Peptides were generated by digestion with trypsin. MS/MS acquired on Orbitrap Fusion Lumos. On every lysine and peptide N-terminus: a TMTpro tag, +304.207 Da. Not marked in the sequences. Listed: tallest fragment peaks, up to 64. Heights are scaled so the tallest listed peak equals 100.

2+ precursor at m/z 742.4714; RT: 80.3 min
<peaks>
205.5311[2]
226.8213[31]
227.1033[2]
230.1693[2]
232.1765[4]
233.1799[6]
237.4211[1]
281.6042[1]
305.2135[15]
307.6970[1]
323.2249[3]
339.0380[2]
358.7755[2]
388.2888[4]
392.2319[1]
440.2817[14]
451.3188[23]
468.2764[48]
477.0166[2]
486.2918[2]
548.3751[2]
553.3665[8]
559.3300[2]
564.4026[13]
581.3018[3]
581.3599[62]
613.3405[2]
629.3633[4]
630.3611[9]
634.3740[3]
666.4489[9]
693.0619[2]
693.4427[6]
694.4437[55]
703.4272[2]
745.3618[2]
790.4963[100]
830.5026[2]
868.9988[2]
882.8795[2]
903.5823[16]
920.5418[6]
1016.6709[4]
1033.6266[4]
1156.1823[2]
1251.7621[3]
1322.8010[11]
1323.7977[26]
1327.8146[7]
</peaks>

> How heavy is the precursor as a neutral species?
1482.928 Da, the result of (m/z minus 1.00728) times 2.

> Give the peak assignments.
[(451.3188, "y1 +K"), (564.4026, "y2 +L"), (693.4427, "y3 +E"), (790.4963, "y4 +P"), (903.5823, "y5 +I"), (1016.6709, "y6 +I"), (468.2764, "b1 +Y"), (581.3599, "b2 +I"), (694.4437, "b3 +I"), (920.5418, "b5 +PE"), (1033.6266, "b6 +L"), (440.2817, "a1"), (553.3665, "a2"), (666.4489, "a3"), (227.1033, "int PE"), (305.2135, "cleaved tag")]

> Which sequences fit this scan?
YIIPELK [almost certain]

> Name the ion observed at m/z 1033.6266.
You are looking at b6 at m/z 1033.6266, which corresponds to the first 6 residues (YIIPEL), charge 1+.

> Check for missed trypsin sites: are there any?
Missed sites: 0.

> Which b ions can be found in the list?
b1, b2, b3, b5 and b6.